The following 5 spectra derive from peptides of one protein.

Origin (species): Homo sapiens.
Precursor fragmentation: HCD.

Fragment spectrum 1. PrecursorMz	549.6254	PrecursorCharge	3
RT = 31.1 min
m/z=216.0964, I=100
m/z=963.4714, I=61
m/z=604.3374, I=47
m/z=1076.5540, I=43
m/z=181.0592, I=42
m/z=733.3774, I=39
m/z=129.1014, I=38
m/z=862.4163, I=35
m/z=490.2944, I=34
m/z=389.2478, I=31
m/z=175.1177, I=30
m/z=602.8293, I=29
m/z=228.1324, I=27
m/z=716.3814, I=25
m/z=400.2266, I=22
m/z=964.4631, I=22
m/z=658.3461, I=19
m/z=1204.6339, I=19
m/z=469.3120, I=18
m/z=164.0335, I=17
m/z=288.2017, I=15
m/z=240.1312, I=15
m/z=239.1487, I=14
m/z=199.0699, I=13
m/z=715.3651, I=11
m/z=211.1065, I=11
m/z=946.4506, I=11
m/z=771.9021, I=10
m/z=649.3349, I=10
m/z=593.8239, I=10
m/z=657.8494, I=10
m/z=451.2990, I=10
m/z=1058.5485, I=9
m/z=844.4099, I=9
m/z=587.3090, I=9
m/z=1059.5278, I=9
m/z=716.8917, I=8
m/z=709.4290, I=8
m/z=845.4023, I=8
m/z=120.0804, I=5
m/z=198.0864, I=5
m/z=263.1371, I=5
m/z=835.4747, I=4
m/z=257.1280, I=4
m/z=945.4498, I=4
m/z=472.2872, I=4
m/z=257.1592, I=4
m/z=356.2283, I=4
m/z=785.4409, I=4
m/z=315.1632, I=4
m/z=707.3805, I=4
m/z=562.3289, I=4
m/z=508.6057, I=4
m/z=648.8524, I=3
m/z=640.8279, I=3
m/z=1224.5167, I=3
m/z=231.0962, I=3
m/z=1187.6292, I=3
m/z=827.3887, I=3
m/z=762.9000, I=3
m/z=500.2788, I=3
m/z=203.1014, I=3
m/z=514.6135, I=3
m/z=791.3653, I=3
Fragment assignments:
mz,ion
175.1177,y1 +R
288.2017,y2 +L
389.2478,y3 +T
490.2944,y4 +T
604.3374,y5 +N
733.3774,y6 +E
862.4163,y7 +E
963.4714,y8 +T
1076.5540,y9 +L
1204.6339,y10 +K
602.8293,y10++
716.3814,y12++ +VQ
216.0964,b2 +SQ
315.1632,b3 +V
785.4409,b7
472.2872,y4-H2O
587.3090,y5-NH3
715.3651,y6-H2O
844.4099,y7-H2O
845.4023,y7-NH3
945.4498,y8-H2O
946.4506,y8-NH3
1058.5485,y9-H2O
1059.5278,y9-NH3
1187.6292,y10-NH3
593.8239,y10-H2O++
657.8494,y11-H2O++
658.3461,y11-NH3++
707.3805,y12-H2O++
771.9021,y13-NH3++
198.0864,b2-H2O
199.0699,b2-NH3
203.1014,TT internal
228.1324,QV internal
231.0962,TE internal
257.1592,QK internal
356.2283,VQK internal
469.3120,VQKL internal
ID: SQVQKLTEENTTLR (very strong)

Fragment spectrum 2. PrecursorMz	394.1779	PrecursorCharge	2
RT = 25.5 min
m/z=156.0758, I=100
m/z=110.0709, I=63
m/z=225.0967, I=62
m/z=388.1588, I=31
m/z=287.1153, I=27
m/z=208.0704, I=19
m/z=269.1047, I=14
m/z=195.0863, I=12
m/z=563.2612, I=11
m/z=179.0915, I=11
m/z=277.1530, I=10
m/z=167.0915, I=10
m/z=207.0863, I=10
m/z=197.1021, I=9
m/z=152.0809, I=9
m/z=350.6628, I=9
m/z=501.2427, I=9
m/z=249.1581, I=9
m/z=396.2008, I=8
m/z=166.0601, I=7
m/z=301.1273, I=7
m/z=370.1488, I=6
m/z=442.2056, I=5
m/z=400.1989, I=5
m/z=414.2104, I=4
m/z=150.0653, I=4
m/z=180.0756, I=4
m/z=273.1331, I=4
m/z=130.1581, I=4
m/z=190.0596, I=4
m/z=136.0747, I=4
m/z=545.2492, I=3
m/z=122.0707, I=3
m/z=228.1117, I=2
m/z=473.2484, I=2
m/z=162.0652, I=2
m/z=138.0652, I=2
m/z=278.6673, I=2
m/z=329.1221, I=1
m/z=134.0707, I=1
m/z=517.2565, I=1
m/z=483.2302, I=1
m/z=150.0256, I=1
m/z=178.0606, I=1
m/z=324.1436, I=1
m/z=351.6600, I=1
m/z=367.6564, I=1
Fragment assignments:
mz,ion
156.0758,y1 +H
287.1153,y2 +M
400.1989,y3 +L
563.2612,y4 +Y
350.6628,y5++ +H
225.0967,b2 +SH
388.1588,b3 +Y
501.2427,b4 +L
138.0652,y1-H2O
269.1047,y2-H2O
545.2492,y4-H2O
207.0863,b2-H2O
370.1488,b3-H2O
483.2302,b4-H2O
197.1021,a2
473.2484,a4
249.1581,YL-CO internal
273.1331,HY-CO internal
277.1530,YL internal
301.1273,HY internal
414.2104,HYL internal
110.0709,imm(H)
136.0747,imm(Y)
ID: SHYLMH (very strong)

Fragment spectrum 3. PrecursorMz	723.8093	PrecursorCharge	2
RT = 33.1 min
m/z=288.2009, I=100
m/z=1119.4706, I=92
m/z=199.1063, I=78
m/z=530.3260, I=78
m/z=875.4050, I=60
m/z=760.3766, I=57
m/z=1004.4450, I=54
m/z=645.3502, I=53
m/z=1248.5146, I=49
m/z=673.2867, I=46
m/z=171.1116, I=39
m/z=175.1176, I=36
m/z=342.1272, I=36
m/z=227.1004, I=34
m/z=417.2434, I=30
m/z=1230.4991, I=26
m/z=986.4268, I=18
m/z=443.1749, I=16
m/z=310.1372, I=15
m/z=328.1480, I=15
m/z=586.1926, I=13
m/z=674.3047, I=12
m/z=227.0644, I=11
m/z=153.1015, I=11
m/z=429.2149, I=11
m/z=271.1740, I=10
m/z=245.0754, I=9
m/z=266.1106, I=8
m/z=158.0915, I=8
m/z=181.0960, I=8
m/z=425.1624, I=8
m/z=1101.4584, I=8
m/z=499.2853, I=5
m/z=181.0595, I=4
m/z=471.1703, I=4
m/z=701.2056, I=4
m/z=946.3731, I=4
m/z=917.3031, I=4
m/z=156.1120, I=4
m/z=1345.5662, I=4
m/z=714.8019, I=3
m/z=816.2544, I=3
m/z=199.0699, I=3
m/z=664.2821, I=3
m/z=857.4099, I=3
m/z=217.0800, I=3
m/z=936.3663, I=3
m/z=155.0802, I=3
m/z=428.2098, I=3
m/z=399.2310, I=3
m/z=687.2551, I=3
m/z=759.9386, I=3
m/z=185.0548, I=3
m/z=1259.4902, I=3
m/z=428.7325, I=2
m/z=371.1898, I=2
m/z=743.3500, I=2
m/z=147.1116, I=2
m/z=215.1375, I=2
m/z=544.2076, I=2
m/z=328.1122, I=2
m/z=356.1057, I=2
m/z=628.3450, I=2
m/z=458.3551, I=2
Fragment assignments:
mz,ion
175.1176,y1 +R
288.2009,y2 +L
417.2434,y3 +E
530.3260,y4 +I
645.3502,y5 +D
760.3766,y6 +D
875.4050,y7 +D
1004.4450,y8 +E
1119.4706,y9 +D
1248.5146,y10 +E
1345.5662,y11 +P
673.2867,y11++
199.1063,b2 +TP
328.1480,b3 +E
443.1749,b4 +D
917.3031,b8
158.0915,y1-NH3
271.1740,y2-NH3
399.2310,y3-H2O
743.3500,y6-NH3
986.4268,y8-H2O
1101.4584,y9-H2O
1230.4991,y10-H2O
664.2821,y11-H2O++
181.0960,b2-H2O
310.1372,b3-H2O
425.1624,b4-H2O
171.1116,a2
714.8019,p-H2O++
217.0800,ED-CO internal
227.0644,ED-H2O internal
227.1004,PE internal
245.0754,ED internal
342.1272,PED internal
471.1703,PEDE internal
586.1926,PEDED internal
ID: TPEDEDDDIELR (very strong)

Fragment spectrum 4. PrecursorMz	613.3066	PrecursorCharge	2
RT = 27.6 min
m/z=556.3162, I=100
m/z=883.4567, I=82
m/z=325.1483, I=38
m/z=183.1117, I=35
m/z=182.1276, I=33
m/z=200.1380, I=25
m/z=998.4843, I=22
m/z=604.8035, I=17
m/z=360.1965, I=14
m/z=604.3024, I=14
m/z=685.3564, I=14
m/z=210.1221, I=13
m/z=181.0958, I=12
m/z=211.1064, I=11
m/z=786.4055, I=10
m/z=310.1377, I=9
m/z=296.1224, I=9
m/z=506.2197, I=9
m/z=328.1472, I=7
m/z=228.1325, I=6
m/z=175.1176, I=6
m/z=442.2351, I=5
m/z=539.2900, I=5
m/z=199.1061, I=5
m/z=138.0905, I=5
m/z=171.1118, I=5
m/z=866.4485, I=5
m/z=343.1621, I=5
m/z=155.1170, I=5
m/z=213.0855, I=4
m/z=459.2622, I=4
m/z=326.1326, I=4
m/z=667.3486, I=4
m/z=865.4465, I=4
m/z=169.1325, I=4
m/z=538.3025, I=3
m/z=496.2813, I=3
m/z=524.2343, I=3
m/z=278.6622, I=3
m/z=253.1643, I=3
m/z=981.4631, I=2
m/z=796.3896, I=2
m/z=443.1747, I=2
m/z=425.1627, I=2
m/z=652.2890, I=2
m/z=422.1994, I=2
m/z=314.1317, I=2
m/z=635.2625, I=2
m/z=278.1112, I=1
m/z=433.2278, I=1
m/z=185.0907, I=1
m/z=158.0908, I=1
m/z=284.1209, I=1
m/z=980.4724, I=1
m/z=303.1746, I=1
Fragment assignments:
mz,ion
175.1176,y1 +R
303.1746,y3 +GA
360.1965,y4 +G
459.2622,y5 +V
556.3162,y6 +P
278.6622,y6++
685.3564,y7 +E
786.4055,y8 +T
883.4567,y9 +P
442.2351,y9++
998.4843,y10 +D
228.1325,b2 +QV
343.1621,b3 +D
158.0908,y1-NH3
539.2900,y6-NH3
667.3486,y7-H2O
865.4465,y9-H2O
433.2278,y9-H2O++
981.4631,y10-NH3
210.1221,b2-H2O
211.1064,b2-NH3
325.1483,b3-H2O
326.1326,b3-NH3
422.1994,b4-H2O
524.2343,b5-NH3
652.2890,b6-H2O
200.1380,a2
604.3024,p-H2O++
171.1118,PT-CO internal
181.0958,PT-H2O internal
185.0907,DP-CO internal
199.1061,PT internal
213.0855,DP internal
296.1224,DPT-H2O internal
310.1377,PTE-H2O internal
314.1317,DPT internal
328.1472,PTE internal
443.1747,DPTE internal
604.8035,p-H2O++ M+1
ID: QVDPTEPVGGAR (very strong)

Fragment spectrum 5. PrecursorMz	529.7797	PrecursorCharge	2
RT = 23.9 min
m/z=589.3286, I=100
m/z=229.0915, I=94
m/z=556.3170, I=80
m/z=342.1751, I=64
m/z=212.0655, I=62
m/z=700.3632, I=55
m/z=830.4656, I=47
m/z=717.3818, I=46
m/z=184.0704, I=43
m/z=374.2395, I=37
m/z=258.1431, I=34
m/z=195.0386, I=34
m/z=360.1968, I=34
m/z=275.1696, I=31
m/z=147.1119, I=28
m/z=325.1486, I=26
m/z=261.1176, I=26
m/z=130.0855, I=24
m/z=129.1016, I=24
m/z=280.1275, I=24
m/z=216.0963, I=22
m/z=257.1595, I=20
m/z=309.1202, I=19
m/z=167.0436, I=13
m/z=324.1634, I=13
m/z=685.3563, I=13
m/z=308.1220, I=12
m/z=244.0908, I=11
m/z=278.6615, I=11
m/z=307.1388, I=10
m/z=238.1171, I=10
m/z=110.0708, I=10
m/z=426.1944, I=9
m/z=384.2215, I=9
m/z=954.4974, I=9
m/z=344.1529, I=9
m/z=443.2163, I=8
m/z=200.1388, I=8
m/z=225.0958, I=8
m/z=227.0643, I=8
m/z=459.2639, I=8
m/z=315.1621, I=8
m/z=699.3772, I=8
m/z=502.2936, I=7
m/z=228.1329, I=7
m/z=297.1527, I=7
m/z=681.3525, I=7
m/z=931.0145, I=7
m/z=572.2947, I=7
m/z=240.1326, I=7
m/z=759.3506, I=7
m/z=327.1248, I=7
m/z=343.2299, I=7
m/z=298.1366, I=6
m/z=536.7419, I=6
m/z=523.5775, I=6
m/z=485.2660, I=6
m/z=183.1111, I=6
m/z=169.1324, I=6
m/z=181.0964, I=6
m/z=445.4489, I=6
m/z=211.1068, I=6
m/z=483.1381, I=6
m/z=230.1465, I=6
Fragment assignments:
mz,ion
147.1119,y1 +K
275.1696,y2 +Q
374.2395,y3 +V
502.2936,y4 +Q
589.3286,y5 +S
717.3818,y6 +Q
830.4656,y7 +L
229.0915,b2 +NN
342.1751,b3 +L
129.1016,y1-H2O
130.0855,y1-NH3
257.1595,y2-H2O
258.1431,y2-NH3
485.2660,y4-NH3
572.2947,y5-NH3
699.3772,y6-H2O
700.3632,y6-NH3
212.0655,b2-NH3
324.1634,b3-H2O
325.1486,b3-NH3
200.1388,NL-CO internal
216.0963,QS internal
228.1329,NL internal
297.1527,SQV-H2O internal
315.1621,SQV internal
344.1529,QSQ internal
ID: NNLQSQVQK (very strong)

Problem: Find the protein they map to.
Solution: Retrotransposon-derived protein PEG10 (PEG10, Q86TG7).

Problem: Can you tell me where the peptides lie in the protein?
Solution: NNLQSQVQK (28-36), SQVQKLTEENTTLR (32-45), TPEDEDDDIELR (51-62), SHYLMH (140-145), QVDPTEPVGGAR (267-278).

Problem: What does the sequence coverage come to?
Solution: 48 of 708 residues, which is 7%.